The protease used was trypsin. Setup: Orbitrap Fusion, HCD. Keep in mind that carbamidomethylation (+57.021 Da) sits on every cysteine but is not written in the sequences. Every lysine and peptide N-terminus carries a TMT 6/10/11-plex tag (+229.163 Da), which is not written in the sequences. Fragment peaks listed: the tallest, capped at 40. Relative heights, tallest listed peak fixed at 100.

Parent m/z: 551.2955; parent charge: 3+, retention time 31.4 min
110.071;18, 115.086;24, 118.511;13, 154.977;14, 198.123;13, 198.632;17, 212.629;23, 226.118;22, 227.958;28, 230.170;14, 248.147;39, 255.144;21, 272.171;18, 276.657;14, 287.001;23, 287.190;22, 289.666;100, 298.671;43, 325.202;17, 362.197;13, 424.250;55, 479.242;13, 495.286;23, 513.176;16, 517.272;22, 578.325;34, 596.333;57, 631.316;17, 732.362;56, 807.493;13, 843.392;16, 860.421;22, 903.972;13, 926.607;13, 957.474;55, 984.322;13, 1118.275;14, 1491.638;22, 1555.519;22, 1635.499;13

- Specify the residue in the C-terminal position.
  It is arginine (R).

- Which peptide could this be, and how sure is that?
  {"GHATVPQTNGSTPR": 0.99}

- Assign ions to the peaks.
  110.071 -> imm(H), 198.123 -> int(PQ-CO), 212.629 -> b2 2+, 226.118 -> int(PQ), 230.170 -> cleaved tag, 248.147 -> b3 2+, 255.144 -> y2-NH3, 272.171 -> y2, 287.190 -> b1, 289.666 -> b4-H2O 2+, 298.671 -> b4 2+, 424.250 -> b2, 479.242 -> y9 2+, 495.286 -> b3, 517.272 -> y5, 578.325 -> b4-H2O, 596.333 -> b4, 631.316 -> y6, 732.362 -> y7, 843.392 -> y8-NH3, 860.421 -> y8, 957.474 -> y9

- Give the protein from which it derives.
  Uncharacterized protein, isoform T (CG3950, M9PDW8), residues 2777 to 2790 (other genes whose proteins hold it: 2).

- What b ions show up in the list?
  b1, b2, b3 and b4.